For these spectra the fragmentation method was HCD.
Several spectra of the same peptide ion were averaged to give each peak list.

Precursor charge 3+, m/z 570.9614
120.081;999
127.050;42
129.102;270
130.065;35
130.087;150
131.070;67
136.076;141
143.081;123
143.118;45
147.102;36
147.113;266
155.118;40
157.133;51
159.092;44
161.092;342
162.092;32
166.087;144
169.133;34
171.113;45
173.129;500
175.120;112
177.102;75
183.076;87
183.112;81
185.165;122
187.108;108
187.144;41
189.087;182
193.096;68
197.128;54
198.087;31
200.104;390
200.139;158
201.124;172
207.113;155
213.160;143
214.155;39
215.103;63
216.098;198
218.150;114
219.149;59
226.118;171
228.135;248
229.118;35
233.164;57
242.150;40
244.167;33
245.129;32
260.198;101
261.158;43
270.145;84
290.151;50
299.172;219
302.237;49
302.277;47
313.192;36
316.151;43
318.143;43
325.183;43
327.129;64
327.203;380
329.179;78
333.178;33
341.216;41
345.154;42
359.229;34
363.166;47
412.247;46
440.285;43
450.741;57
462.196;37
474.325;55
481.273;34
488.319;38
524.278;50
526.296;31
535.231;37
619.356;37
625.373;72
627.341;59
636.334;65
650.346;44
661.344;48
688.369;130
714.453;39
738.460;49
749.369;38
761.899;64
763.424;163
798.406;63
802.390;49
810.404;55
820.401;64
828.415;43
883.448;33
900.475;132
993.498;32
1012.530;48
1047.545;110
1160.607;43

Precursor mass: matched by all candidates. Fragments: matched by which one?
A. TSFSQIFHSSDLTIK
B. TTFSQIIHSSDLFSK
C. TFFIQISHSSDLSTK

The answer is TSFSQIFHSSDLTIK, option A. Ion types: b and y; matched: 12 for A, 1 for B and 2 for C.

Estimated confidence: 99%
Fragment ions: y1 at 147.113; y2 at 260.198; y4 at 474.325; y7 at 763.424; y8 at 900.475; y8^2 at 450.741; y9 at 1047.545; y9^2 at 524.278; y10 at 1160.607; y12^2 at 688.369; y13^2 at 761.899; b2 at 189.087; y1-H2O at 129.102; y1-NH3 at 130.087; y8-NH3 at 883.448; y11-NH3^2 at 636.334; b3-H2O at 318.143; a2 at 161.092; int(SDL) at 316.151; int(SQI) at 329.179; int(FSQ-H2O) at 345.154; int(FSQ) at 363.166; immonium F at 120.081